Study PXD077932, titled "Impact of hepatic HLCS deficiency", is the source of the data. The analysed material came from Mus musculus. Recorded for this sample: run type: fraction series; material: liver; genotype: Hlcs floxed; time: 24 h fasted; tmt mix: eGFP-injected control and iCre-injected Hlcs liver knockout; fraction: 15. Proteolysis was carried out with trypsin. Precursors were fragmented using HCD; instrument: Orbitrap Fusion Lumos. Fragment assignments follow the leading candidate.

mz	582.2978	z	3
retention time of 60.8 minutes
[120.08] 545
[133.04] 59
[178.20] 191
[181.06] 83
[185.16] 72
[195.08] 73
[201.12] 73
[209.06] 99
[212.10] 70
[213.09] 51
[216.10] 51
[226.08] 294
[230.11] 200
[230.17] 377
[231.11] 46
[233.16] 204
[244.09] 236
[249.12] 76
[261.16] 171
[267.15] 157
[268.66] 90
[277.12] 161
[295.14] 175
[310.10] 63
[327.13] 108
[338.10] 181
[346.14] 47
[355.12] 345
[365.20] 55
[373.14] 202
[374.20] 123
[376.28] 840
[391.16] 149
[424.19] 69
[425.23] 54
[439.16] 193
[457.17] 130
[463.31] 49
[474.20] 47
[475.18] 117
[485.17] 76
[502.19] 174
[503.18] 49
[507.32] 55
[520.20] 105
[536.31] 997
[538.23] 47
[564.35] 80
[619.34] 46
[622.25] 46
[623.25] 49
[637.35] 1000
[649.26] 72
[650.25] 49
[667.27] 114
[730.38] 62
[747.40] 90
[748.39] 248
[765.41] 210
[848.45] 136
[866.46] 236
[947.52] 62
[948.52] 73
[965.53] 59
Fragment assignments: y1 = 376.28; y2 = 536.31; y2++ = 268.66; y3 = 637.35; y4 = 765.41; y5 = 866.46; y6 = 965.53; b2 = 244.09; b3 = 373.14; b4 = 520.20; b5 = 667.27; y3-H2O = 619.34; y4-H2O = 747.40; y4-NH3 = 748.39; y4-H2O++ = 374.20; y5-H2O = 848.45; y6-H2O = 947.52; b2-H2O = 226.08; b3-H2O = 355.12; b4-H2O = 502.19; b4-NH3 = 503.18; b5-H2O = 649.26; b5-NH3 = 650.25; a2 = 216.10; internal-VT = 201.12; internal-TQ-H2O = 212.10; internal-TQ = 230.11; internal-FI-CO = 233.16; internal-EF-CO = 249.12; internal-FI = 261.16; internal-FF-CO = 267.15; internal-EF = 277.12; internal-FF = 295.14; internal-NEF = 391.16; internal-EFF = 424.19; internal-NEFF = 538.23; F immonium = 120.08; C(cam) immonium = 133.04; intact tag = 230.17; y6-H2O 13C = 948.52
Suggested sequence: ENEFFIVTQTC[+57.0215]K[+229.1629] (99%)
Molecular formula: C75[13C]4H122N17[15N]O24S
Cleavages seen: 10 of 11
Source protein: Kininogen-1 (Kng1, O08677)
Residues whose order the peaks leave open: E1-N2